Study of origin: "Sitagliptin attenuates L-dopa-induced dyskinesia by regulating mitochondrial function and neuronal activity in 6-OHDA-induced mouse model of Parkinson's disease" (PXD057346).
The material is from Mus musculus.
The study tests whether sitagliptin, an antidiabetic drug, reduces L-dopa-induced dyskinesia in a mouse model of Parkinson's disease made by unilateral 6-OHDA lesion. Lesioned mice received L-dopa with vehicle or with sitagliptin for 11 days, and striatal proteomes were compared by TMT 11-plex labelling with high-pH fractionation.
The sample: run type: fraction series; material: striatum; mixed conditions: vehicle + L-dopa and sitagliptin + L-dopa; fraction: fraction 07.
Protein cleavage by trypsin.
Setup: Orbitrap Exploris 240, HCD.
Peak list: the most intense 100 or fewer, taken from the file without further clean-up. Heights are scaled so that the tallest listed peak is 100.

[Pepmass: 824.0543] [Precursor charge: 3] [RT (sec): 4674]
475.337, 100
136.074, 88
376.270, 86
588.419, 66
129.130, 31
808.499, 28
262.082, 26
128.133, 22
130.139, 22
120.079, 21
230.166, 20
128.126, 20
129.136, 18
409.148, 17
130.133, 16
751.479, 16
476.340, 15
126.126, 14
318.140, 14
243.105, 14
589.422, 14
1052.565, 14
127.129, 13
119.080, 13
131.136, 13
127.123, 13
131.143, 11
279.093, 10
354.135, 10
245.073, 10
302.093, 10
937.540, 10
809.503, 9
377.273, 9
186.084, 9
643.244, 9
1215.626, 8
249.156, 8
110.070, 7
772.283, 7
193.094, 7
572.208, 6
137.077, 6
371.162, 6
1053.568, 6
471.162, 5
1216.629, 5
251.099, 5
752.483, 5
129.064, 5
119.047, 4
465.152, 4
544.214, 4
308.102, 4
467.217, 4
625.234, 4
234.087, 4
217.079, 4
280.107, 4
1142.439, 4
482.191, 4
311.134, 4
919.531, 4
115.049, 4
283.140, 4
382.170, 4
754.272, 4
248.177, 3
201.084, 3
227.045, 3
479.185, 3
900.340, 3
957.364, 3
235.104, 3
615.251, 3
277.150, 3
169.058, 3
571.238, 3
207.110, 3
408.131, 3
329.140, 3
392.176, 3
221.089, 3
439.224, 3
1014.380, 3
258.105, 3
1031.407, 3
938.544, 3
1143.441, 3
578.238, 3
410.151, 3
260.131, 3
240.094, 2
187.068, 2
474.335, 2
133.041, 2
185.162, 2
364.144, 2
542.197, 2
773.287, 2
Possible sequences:
1. TC[+57.0215]FYAEQGGQIYDEGYLVK[+229.1629] [firm]
Modifications: carbamidomethylation on C2 and a TMT 6/10/11-plex tag on K19 | Mass error: -12.7 ppm | Bond coverage: 17 of 18 | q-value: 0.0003 | Protein match: Alanine--tRNA ligase, cytoplasmic (Aars1, Q8BGQ7) | Taxon: Mus musculus
Assignments:
- y1, 376.27
- y2, 475.34
- y3, 588.42
- y4, 751.48
- y5, 808.50
- y6, 937.54
- y7, 1052.57
- y8, 1215.63
- b2, 262.08
- b3, 409.15
- b4, 572.21
- b5, 643.24
- b6, 772.28
- b7, 900.34
- b8, 957.36
- b9, 1014.38
- b10, 1142.44
- y6-H2O, 919.53
- b5-H2O, 625.23
- b6-H2O, 754.27
- a2, 234.09
- a4, 544.21
- a5, 615.25
- GG internal, 115.05
- EG-H2O internal, 169.06
- QG internal, 186.08
- EG internal, 187.07
- GY-CO internal, 193.09
- AE internal, 201.08
- YA-CO internal, 207.11
- DE-CO internal, 217.08
- GY internal, 221.09
- YA internal, 235.10
- EQ-H2O internal, 240.09
- QGG internal, 243.11
- DE internal, 245.07
- IY-CO internal, 249.16
- YD-CO internal, 251.10
- EQ internal, 258.11
- IY internal, 277.15
- YD internal, 279.09
- C[+57.0215]F-CO internal, 280.11
- FY-CO internal, 283.14
- DEG internal, 302.09
- C[+57.0215]F internal, 308.10
- FY internal, 311.13
- AEQ internal, 329.14
- YAE internal, 364.14
- QGGQ internal, 371.16
- FYA internal, 382.17
- IYD internal, 392.18
- YDE internal, 408.13
- YDEG internal, 465.15
- C[+57.0215]FY internal, 471.16
- C[+57.0215]FYA internal, 542.20
- Imm-F, 120.08
- Imm-C(cam), 133.04
- Imm-Y, 136.07
- tag ion, 230.17
- tag reporter, 126.13
- tag reporter, 127.12
- tag reporter, 127.13
- tag reporter, 128.13
- tag reporter, 128.13
- tag reporter, 129.13
- tag reporter, 129.14
- tag reporter, 130.13
- tag reporter, 130.14
- tag reporter, 131.14
- tag reporter, 131.14
- Imm-Y isotope, 137.08
- y1 isotope, 377.27
- b3 isotope, 410.15
- y2 isotope, 476.34
- y3 isotope, 589.42
- y4 isotope, 752.48
- b6 isotope, 773.29
- y5 isotope, 809.50
- y6 isotope, 938.54
- y7 isotope, 1053.57
- b10 isotope, 1143.44
- y8 isotope, 1216.63